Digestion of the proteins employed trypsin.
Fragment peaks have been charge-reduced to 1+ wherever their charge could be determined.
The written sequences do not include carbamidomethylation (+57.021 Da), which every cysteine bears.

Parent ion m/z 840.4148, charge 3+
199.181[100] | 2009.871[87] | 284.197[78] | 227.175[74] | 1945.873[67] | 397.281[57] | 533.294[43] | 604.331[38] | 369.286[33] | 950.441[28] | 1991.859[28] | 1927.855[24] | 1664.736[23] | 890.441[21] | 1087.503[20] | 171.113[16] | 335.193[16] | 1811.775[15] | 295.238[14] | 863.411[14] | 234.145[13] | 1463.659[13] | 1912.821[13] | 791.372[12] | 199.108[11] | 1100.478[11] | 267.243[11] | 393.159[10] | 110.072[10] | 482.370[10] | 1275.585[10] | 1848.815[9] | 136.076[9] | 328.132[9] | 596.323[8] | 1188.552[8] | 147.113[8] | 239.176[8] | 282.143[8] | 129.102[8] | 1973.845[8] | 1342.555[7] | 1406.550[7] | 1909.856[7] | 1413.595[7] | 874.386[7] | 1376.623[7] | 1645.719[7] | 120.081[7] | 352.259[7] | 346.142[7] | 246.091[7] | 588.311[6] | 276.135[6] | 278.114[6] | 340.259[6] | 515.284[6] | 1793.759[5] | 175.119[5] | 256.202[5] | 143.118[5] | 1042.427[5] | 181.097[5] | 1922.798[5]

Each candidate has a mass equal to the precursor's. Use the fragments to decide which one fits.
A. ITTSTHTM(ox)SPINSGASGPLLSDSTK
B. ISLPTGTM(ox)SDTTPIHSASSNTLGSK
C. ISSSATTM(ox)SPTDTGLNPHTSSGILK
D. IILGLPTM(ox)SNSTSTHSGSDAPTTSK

D (IILGLPTM(ox)SNSTSTHSGSDAPTTSK). How many b and y ions match? 2 for A, 2 for B, 1 for C and 19 for D.

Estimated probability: 99%
Peaks accounted for: 110.072 Imm-H | 129.102 y1-H2O | 143.118 internal-LG-CO | 147.113 y1 | 171.113 internal-LG | 181.097 internal-PT-H2O | 199.108 internal-PT | 199.181 a2 | 227.175 b2 | 234.145 y2 | 284.197 internal-ILG | 328.132 internal-PTM(ox)-H2O | 335.193 y3 | 340.259 b3 | 346.142 internal-PTM(ox) | 369.286 a4 | 397.281 b4 | 515.284 y5-H2O | 533.294 y5 | 604.331 y6 | 863.411 y9 | 950.441 y10 | 1087.503 y11 | 1188.552 y12 | 1275.585 y13 | 1376.623 y14 | 1463.659 y15 | 1664.736 y17 | 1793.759 y18-H2O | 1811.775 y18 | 1848.815 y19-CH4SO | 1912.821 y19 | 1945.873 y20-CH4SO | 1991.859 y20-H2O | 2009.871 y20